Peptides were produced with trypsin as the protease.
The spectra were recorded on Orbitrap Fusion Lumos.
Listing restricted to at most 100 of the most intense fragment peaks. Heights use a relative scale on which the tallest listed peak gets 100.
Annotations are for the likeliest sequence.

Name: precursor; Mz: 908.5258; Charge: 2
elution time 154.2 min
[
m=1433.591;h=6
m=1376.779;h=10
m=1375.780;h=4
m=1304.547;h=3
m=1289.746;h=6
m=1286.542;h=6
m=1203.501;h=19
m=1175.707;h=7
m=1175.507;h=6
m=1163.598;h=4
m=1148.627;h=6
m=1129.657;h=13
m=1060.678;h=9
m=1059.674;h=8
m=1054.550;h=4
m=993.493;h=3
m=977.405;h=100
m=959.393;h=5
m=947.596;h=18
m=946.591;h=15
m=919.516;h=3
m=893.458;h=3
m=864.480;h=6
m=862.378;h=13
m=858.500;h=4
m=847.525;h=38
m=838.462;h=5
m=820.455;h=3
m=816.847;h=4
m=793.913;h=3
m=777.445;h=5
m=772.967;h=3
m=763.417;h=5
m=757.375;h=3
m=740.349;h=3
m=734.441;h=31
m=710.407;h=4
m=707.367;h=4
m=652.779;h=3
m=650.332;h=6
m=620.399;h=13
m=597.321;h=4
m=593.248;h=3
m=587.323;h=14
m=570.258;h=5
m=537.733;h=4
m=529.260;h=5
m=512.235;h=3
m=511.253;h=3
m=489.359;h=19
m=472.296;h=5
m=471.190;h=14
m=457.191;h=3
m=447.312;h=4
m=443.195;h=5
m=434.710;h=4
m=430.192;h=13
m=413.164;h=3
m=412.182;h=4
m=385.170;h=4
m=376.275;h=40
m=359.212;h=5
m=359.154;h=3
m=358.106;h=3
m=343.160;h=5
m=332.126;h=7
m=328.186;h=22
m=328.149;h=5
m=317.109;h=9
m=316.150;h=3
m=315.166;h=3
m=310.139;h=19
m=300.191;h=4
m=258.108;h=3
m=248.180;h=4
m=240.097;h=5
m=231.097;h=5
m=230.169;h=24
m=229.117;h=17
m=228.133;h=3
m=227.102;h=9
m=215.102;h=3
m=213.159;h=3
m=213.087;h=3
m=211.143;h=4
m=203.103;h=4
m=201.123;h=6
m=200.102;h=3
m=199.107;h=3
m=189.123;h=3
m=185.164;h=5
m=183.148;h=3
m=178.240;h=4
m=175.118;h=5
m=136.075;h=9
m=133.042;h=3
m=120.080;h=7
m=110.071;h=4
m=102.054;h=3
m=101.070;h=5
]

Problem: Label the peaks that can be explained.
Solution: 376.28 y1; 489.36 y2; 620.40 y3; 734.44 y4; 847.53 y5; 946.59 y6; 1059.67 y7; 1375.78 y10; 229.12 b2; 328.19 b3; 757.38 b7; 740.35 b7-NH3; 201.12 a2; 300.19 a3; 315.17 int(LSN); 317.11 int(SND); 343.16 int(NDL); 430.19 int(LSND); 230.17 intact tag; 1060.68 y7 M+1

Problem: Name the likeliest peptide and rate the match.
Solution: {"LDVLSNDLVINMLK[TMT6plex]": "99%"}

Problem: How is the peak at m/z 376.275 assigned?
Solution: m/z 376.275 corresponds to y1, i.e. the last residue (K), charge 1+.

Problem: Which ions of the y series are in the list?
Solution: y1, y2, y3, y4, y5, y6, y7 and y10.

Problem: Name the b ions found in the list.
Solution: b2, b3 and b7.

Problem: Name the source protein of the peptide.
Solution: Fructose-1,6-bisphosphatase 1 (FBP1, A0ABI7WF20), residues 74 to 87.